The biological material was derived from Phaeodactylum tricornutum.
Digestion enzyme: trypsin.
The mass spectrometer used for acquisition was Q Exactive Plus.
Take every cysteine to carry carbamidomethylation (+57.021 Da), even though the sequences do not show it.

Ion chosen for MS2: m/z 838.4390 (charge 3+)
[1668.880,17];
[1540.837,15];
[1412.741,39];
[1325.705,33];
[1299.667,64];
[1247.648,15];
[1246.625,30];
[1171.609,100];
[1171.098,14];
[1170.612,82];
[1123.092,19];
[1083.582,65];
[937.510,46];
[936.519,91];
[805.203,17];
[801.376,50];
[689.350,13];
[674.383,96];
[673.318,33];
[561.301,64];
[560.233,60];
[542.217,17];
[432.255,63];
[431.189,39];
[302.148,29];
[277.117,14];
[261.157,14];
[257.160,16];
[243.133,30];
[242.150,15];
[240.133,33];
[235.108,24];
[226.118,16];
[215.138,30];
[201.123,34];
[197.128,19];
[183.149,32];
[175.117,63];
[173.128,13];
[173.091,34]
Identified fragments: y1 +R at 175.117, y4 +TGV at 432.255, y5 +E at 561.301, y6 +L at 674.383, y8 +VY at 936.519, y9 +F at 1083.582, y10 +S at 1170.612, y11 +E at 1299.667, y12 +L at 1412.741, y13 +K at 1540.837, y14 +Q at 1668.880, y20^2 at 1171.098, b2 +AT at 173.091, y2-NH3 at 257.160, a3 at 242.150, int(EI-CO) at 215.138, int(SF) at 235.108, int(EI) at 243.133, int(FE) at 277.117, int(PGF) at 302.148, int(PGFE) at 431.189, int(PGFEE) at 560.233, int(PGFEEI) at 673.318, y10 iso1 at 1171.609
Best hit: ATPGFEEIQKLESFVYLETGVR
Confidence: 99%
Could also be: n/a
Modified residues: none
Molecular formula: C115H177N27O36
Calculated monoisotopic mass: 2512.2850 Da
Cleavages seen: 12 of 21
Species: Phaeodactylum tricornutum
Residues whose order the peaks leave open: A1-T2, P3-I8, V15-Y16, T19-V21